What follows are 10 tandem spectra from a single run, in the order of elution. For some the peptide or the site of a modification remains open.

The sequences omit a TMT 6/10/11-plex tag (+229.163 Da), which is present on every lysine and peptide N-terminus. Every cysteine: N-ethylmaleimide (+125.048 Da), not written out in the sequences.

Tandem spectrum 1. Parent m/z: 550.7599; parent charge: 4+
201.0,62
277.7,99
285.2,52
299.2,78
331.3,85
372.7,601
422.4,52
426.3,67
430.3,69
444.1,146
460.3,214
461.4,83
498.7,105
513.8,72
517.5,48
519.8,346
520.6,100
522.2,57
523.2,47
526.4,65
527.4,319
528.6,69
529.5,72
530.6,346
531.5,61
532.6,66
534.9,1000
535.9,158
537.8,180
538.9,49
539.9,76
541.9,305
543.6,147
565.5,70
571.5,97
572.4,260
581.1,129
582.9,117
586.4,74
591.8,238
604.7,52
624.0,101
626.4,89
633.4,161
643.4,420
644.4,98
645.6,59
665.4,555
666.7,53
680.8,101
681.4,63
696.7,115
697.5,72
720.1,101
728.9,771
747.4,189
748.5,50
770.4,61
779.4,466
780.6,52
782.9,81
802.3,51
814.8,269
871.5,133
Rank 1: ITQACM[+15.9949]EGHDFHEGVR (prob. 0.99)
Peaks accounted for:
y3	331.3
y4	460.3
y5(2+)	299.2
y6(2+)	372.7
y7(2+)	430.3
y8(2+)	498.7
y9(2+)	527.4
y10(2+)	591.8
y11(2+)	665.4
y11(3+)	444.1
y12(2+)	779.4
y12(3+)	519.8
y13(2+)	814.8
b3	572.4
b4	643.4
b5	871.5
b10(2+)	728.9
b11(2+)	802.3
b13(3+)	624.0
y10-18(2+)	582.9
b2-18	426.3
b4-17	626.4
y4 M+1	461.4
b4 M+1	644.4

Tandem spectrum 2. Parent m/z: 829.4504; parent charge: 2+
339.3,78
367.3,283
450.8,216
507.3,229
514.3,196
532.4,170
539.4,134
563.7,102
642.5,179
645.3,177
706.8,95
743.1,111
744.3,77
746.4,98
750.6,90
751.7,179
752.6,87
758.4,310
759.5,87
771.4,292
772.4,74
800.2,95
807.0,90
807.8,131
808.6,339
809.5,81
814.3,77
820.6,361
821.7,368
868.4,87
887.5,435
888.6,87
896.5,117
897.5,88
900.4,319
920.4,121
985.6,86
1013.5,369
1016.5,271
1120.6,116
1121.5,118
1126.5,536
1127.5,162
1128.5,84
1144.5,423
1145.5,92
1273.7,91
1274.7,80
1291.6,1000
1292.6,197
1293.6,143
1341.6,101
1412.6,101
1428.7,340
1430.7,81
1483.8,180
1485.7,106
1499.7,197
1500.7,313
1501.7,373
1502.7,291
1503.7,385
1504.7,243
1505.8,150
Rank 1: HFQEELLSQAAR (prob. 0.99)
Peaks accounted for:
y5	532.4
y6	645.3
y7	758.4
y8	887.5
y9	1016.5
y10	1144.5
y11	1291.6
b1	367.3
b2	514.3
b3	642.5
b4	771.4
b5	900.4
b6	1013.5
b6(2+)	507.3
b7	1126.5
b9	1341.6
b10	1412.6
b10(2+)	706.8
b11	1483.8
y11-18	1273.7
a1	339.3
precursor-18(2+)	820.6
y7 M+1	759.5
b4 M+1	772.4
y8 M+1	888.6
y10 M+1	1145.5
y11 M+1	1292.6

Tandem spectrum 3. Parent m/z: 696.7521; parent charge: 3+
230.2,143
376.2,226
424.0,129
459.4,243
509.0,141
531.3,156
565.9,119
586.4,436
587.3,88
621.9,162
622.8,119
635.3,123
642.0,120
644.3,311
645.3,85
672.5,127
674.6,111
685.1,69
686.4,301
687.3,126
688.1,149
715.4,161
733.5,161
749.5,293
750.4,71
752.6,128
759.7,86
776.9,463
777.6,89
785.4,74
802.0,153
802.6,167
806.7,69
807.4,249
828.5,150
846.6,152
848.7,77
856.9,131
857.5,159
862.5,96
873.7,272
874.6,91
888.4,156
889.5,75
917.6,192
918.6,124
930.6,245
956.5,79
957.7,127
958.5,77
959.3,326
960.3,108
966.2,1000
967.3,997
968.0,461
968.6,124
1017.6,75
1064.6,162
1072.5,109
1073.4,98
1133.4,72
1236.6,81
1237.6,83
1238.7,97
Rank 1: LCDSGELVAIKK (prob. 0.99)
Peaks accounted for:
y1	376.2
y2	733.5
y3	846.6
y3(2+)	424.0
y4	917.6
y4(2+)	459.4
y5(2+)	509.0
y10(2+)	759.7
y11(2+)	873.7
b3	686.4
b6	959.3
b7	1072.5
b8(2+)	586.4
b9(2+)	621.9
b11(2+)	856.9
b3 M+1	687.3
y4 M+1	918.6
b6 M+1	960.3

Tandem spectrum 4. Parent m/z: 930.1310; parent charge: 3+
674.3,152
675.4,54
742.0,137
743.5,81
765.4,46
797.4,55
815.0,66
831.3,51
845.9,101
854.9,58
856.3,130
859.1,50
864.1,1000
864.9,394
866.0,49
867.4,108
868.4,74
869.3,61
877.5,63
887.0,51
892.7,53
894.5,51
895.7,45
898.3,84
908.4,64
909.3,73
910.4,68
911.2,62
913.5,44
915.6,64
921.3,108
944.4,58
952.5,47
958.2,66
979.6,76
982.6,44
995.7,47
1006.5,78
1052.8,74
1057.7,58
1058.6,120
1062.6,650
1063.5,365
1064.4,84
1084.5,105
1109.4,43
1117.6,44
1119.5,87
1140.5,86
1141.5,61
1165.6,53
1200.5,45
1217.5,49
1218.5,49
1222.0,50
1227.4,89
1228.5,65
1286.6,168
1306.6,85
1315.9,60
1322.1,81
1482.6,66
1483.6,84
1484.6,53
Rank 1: VMTIPYQPM[+15.9949]PASSPVICAGGQDR (prob. 0.90)
Peaks accounted for:
y7	831.3
y8	944.4
y10	1140.5
y11	1227.4
y14	1482.6
y14(2+)	742.0
y16(2+)	864.1
b4	674.3
b7	1062.6
b9	1306.6
b17-18(2+)	1084.5
b4 M+1	675.4
b7 M+1	1063.5
y11 M+1	1228.5

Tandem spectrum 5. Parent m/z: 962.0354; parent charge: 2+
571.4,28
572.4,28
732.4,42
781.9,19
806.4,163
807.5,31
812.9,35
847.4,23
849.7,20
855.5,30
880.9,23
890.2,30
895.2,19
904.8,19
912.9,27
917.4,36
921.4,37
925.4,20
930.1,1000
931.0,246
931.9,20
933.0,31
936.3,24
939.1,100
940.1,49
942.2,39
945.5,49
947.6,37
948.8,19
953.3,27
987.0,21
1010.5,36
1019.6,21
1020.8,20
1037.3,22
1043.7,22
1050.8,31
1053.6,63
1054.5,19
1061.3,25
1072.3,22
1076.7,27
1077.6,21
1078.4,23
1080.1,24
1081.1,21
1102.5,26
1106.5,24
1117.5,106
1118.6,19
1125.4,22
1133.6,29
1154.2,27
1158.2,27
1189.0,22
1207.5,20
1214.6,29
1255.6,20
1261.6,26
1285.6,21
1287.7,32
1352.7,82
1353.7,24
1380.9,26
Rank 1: TQLGLLM[+15.9949]DGFNSLLR (prob. 0.90)
Peaks accounted for:
y7	806.4
y8	921.4
b3	572.4
b6	855.5
b8	1117.5
y6-17	732.4
y7 M+1	807.5
b8 M+1	1118.6

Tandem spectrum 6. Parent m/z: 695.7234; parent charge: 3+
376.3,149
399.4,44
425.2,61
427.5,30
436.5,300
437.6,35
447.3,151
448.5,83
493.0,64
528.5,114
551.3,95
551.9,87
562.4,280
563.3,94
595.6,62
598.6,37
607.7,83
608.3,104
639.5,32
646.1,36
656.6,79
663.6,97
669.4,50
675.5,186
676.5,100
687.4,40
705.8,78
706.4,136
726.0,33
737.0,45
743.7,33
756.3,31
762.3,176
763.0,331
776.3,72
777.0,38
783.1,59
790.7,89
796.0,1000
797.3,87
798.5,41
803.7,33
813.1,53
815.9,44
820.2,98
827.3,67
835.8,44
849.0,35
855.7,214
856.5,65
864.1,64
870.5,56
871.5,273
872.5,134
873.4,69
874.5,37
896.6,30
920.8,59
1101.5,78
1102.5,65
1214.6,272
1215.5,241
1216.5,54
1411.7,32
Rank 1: NTLEWCLPVIDAK (prob. 0.99)
Peaks accounted for:
y1	376.3
y2	447.3
y3	562.4
y4	675.5
y6(2+)	436.5
y7(2+)	493.0
b4	687.4
b6	1101.5
b6(2+)	551.3
b7	1214.6
b7(2+)	607.7
b9(2+)	705.8
b10(2+)	762.3
b11(2+)	820.2
b12(2+)	855.7
b4-18	669.4
b5-17	856.5
y6 or y12(2+)	871.5
y3 M+1	563.3
y4 M+1	676.5
b6 M+1	1102.5
b7 M+1	1215.5

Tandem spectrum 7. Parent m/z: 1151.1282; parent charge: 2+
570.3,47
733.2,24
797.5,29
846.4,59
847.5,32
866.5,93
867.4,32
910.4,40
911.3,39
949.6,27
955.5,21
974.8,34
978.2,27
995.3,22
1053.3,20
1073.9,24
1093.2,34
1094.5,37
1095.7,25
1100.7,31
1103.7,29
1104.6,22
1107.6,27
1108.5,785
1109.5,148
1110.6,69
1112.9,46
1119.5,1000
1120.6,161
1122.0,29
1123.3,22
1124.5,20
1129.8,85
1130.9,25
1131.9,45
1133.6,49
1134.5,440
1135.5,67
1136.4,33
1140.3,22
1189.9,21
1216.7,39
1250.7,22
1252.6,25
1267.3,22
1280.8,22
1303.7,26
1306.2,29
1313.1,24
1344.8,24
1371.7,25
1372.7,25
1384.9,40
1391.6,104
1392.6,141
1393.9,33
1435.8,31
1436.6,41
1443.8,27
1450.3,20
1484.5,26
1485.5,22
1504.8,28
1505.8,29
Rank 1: M[+15.9949]SWFLPTVLDTGQGFK (prob. 0.90)
Peaks accounted for:
y6	866.5
y8	1094.5
y11	1391.6
y12	1504.8
b5	910.4
b7	1108.5
b10	1435.8
y6 M+1	867.4
b7 M+1	1109.5
y12 M+1	1505.8

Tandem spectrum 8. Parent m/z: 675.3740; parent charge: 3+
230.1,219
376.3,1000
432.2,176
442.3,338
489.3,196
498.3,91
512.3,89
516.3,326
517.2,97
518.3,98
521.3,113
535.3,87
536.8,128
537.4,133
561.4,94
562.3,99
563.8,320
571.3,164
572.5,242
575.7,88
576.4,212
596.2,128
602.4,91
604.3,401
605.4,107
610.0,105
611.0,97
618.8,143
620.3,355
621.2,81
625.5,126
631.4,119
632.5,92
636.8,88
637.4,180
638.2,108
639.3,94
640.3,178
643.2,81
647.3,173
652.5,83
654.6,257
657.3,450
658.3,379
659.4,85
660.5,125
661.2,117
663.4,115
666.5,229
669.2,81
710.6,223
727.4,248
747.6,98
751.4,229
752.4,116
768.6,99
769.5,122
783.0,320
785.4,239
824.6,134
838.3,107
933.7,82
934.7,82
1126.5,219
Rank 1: ILDVGCGGGLLTEPLGR (prob. 0.80)
Peaks accounted for:
y4	442.3
y7	785.4
b9	1126.5
b9(2+)	563.8
b10(2+)	620.3
b13-18(2+)	783.0
y11(2+) or b8(2+)	535.3
y5 or b3	571.3

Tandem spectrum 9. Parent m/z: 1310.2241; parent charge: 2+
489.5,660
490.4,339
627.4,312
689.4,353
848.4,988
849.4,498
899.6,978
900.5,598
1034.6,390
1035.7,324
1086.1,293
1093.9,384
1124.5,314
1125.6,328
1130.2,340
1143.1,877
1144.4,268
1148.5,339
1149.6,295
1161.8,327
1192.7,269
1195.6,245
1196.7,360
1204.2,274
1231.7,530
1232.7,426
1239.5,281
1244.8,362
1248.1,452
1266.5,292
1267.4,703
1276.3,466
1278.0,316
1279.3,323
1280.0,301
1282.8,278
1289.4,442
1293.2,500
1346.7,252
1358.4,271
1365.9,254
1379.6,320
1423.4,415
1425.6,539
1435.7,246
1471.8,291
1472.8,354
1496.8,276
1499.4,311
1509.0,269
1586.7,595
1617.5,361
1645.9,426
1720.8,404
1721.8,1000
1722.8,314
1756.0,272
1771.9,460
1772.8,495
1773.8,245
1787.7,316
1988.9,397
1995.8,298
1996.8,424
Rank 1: MTGLGPLPQALYNGEPFDLK (prob. 0.90)
Peaks accounted for:
y2	489.5
y5	848.4
y7	1034.6
y8	1148.5
y13	1720.8
y19(2+)	1130.2
b5	689.4
b7	899.6
b9	1124.5
b10	1195.6
b12	1471.8
b15	1771.9
y5 M+1	849.4
b7 M+1	900.5
y7 M+1	1035.7
y8 M+1	1149.6
b15 M+1	1772.8

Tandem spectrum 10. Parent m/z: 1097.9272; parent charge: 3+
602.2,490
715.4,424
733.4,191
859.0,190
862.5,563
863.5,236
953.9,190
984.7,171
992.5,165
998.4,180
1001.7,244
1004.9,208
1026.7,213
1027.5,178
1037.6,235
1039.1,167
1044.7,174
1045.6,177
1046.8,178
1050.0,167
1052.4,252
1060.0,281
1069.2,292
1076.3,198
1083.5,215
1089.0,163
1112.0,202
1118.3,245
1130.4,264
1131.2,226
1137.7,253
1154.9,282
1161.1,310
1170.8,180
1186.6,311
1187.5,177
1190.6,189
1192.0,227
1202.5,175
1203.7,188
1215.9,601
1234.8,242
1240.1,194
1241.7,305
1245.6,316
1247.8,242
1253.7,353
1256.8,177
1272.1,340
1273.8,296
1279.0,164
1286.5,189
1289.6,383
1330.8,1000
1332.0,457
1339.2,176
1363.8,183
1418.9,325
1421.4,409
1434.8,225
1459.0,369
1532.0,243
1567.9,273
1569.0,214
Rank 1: DVSALFPDVVNCMQTDNLELKK (prob. 0.90)
Peaks accounted for:
y2	733.4
y8	1418.9
y11(2+)	953.9
y13(2+)	1060.0
y16(2+)	1215.9
y17(2+)	1289.6
b4	602.2
b5	715.4
b6	862.5
b16(2+)	1045.6
b21(2+)	1459.0
b6 M+1	863.5

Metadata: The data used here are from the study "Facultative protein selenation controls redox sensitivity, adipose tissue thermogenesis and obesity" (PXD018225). The sample was taken from Mus musculus. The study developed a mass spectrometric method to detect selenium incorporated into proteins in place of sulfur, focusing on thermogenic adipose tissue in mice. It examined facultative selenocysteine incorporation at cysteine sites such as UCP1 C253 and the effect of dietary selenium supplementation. Enzyme: trypsin. The fragmentation method was CID, and the measurements were made on LTQ Orbitrap Velos. Low-resolution MS/MS; allow 0.5 m/z on fragment masses.